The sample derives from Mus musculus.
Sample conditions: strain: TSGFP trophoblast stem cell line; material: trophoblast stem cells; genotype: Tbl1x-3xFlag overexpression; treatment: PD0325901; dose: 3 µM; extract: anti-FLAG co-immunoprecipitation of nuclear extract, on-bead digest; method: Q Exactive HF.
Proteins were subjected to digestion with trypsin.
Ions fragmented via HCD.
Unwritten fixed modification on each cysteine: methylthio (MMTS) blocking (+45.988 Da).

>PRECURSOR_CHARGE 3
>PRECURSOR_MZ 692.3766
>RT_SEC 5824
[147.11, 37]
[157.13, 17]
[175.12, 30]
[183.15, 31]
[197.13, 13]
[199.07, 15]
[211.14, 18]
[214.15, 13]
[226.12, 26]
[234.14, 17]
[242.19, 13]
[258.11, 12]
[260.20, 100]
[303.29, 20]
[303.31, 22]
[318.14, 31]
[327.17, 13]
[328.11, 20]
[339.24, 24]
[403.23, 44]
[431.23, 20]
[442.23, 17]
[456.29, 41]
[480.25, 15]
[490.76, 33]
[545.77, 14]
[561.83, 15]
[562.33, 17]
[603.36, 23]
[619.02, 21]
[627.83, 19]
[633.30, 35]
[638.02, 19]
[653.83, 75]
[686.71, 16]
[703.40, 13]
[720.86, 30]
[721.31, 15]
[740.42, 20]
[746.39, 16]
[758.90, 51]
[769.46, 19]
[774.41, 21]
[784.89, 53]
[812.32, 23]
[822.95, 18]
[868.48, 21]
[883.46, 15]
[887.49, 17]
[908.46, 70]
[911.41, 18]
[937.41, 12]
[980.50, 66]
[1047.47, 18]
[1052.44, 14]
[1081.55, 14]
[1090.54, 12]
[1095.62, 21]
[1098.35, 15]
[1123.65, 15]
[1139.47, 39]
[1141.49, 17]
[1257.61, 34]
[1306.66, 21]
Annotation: 147.11 = y1 +K; 260.20 = y2 +L; 746.39 = y6; 883.46 = y7 +H; 442.23 = y7²⁺; 980.50 = y8 +P; 490.76 = y8²⁺; 1081.55 = y9 +T; 1306.66 = y11 +PQ; 653.83 = y11²⁺; 758.90 = y13²⁺ +PL; 822.95 = y14²⁺ +K; 619.02 = y16³⁺ +PL; 638.02 = y17³⁺ +G; 318.14 = b3 +YGP; 431.23 = b4 +L; 769.46 = b7 +KPL; 1095.62 = b10 +PQT; 908.46 = b16²⁺; 242.19 = y2-H2O; 403.23 = a4; 686.71 = precursor-NH3³⁺; 183.15 = internal PL-CO; 211.14 = internal PL; 226.12 = internal PQ; 327.17 = internal PQT; 339.24 = internal PLK; 721.31 = internal PHLEED
Sequence: YGPLKPLPQTPHLEEDLK [0.99]
Formula: C96H151N23O28
Calculated monoisotopic mass: 2074.1099 Da
Mass error: -0.9 ppm
Intensity explained: 54%
Bond coverage: 12 of 17
Protein match: Myb-related protein B (Mybl2, P48972)
Taxon: Mus musculus
Precursor neutral mass: 2074.108 Da
Stretches of unproven order: P6-L7, P8-Q9, L13-D16